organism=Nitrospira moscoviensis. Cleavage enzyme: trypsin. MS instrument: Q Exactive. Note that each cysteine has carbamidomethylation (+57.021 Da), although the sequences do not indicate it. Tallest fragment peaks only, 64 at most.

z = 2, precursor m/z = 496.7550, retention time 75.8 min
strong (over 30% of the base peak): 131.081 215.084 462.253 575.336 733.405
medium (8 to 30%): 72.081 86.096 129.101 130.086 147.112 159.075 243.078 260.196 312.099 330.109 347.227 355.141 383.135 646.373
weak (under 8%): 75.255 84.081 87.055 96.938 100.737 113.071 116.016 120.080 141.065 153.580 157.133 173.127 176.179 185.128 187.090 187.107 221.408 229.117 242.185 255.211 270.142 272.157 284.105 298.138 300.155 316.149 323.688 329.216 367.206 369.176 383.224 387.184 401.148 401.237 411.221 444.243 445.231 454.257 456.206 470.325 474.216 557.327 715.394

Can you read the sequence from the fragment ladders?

The neutral mass calculated from the precursor m/z 496.7550 and charge 2+ is 991.495 Da.

y fragments, read from the C-terminus, starting with one water and one proton (19.018):
y1 147.112: +128.094 = K
y2 260.196: +113.084 = L/I
y3 347.227: +87.031 = S
y4 462.253: +115.026 = D
y5 575.336: +113.083 = L/I
y6 646.373: +71.037 = A
y7 733.405: +87.032 = S
MH+ exceeds the last y ion by 259.10, corresponding to a gap, perhaps C(+57.02) + V, or M + Q

These singly charged ions give only part of the sequence: [259.10 Da]SALDSLK. Read L as L or I.

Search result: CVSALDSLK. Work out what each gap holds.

259.10 = C(cam)V (calculated 259.099)
Its calculated mass is 991.501 Da, and the precursor gives 991.495.

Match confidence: 0.99
Fragment ions: 575.336 [y5], 462.253 [y4], 131.081 [int(SA-CO)], 733.405 [y7], 646.373 [y6], 159.075 [int(SA)], 86.096 [imm(L/I)], 347.227 [y3], 147.112 [y1], 72.081 [imm(V)], 260.196 [y2], 130.086 [y1-NH3], 129.101 [y1-H2O], 298.138 [int(LDS-H2O)], 316.149 [int(LDS)], 84.081 [imm(K-NH3)], 185.128 [int(AL)], 387.184 [int(SALD)], 444.243 [y4-H2O], 157.133 [int(AL-CO)], 715.394 [y7-H2O], 229.117 [int(LD)], 141.065 [int(SA-H2O)], 557.327 [y5-H2O], 300.155 [int(ALD)], 367.206 [y7++], 242.185 [y2-H2O], 445.231 [y4-NH3], 187.107 [int(VS)], 329.216 [y3-H2O], 272.157 [int(SAL)], 323.688 [y6++]